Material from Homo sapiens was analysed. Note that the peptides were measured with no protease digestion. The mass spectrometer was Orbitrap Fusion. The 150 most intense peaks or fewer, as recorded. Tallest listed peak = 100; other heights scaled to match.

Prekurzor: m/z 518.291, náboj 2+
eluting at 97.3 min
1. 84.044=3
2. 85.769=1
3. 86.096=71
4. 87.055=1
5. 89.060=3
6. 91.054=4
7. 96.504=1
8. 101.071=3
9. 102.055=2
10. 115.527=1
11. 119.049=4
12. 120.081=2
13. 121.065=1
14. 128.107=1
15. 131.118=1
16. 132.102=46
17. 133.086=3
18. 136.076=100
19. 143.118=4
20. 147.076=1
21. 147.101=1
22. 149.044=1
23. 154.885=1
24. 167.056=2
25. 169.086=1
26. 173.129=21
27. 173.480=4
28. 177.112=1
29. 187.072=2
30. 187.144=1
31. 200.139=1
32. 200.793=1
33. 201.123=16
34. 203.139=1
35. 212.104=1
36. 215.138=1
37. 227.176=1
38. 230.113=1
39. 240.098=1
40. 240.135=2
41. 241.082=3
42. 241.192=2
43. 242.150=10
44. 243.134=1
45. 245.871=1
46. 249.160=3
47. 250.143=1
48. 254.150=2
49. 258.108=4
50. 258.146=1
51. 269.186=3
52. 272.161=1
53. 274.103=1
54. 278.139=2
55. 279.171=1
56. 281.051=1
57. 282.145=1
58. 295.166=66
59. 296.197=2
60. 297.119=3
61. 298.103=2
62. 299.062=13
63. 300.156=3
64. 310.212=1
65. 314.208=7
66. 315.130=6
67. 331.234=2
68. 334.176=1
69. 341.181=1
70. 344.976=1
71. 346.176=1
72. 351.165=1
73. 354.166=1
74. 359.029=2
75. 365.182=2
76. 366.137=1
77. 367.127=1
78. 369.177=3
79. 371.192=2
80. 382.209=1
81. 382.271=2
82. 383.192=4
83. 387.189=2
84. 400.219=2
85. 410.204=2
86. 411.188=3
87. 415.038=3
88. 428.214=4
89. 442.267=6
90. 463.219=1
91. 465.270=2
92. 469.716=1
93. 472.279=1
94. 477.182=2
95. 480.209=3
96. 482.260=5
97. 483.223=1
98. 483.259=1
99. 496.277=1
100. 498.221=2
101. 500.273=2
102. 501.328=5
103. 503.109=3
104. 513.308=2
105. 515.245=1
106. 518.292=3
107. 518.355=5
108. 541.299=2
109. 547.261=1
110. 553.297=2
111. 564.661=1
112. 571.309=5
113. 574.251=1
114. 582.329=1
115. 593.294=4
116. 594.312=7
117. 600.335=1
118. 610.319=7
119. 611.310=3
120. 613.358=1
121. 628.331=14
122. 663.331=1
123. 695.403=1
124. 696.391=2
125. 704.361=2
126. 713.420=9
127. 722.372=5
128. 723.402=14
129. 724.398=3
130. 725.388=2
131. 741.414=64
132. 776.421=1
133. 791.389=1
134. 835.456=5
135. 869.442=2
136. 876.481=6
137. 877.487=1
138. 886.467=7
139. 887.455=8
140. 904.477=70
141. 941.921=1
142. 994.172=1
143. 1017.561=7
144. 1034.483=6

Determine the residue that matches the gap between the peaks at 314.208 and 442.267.
gap=128.059; residue=glutamine (Q); residue mass=128.059

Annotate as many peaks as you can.
84.044 (imm E-18) | 86.096 (imm L/I) | 101.071 (imm Q) | 102.055 (imm E) | 132.102 (y(1)) | 136.076 (imm Y) | 173.129 (a(2)) | 187.072 (EG internal) | 201.123 (b(2)) | 227.176 (LL internal) | 230.113 (QE-28 internal) | 240.098 (QE-18 internal) | 242.150 (LQ internal) | 258.108 (QE internal) | 282.145 (EGI-18 internal) | 295.166 (y(2)) | 296.197 (b(3)-18) | 297.119 (QEG-18 internal) | 300.156 (EGI internal) | 314.208 (b(3)) | 315.130 (QEG internal) | 334.176 (GIY internal) | 371.192 (LQE internal) | 428.214 (LQEG internal) | 442.267 (b(4)) | 463.219 (EGIY internal) | 465.270 (y(4)) | 518.292 (prec^2) | 553.297 (b(5)-18) | 571.309 (b(5)) | 594.312 (y(5)) | 600.335 (a(6)) | 610.319 (b(6)-18) | 611.310 (b(6)-17) | 628.331 (b(6)) | 704.361 (y(6)-18) | 713.420 (a(7)) | 722.372 (y(6)) | 723.402 (b(7)-18) | 741.414 (b(7)) | 835.456 (y(7)) | 876.481 (a(8)) | 877.487 (a(8) 13C) | 886.467 (b(8)-18) | 887.455 (b(8)-17) | 904.477 (b(8))

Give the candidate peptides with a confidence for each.
SLLQEGIYL
Reliability: 99%

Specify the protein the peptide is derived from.
Unhealthy ribosome biogenesis protein 2 homolog (URB2, Q14146), residues 1468 to 1476.

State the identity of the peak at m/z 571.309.
At m/z 571.309: b(5), corresponding to the first 5 residues (SLLQE), charge 1+.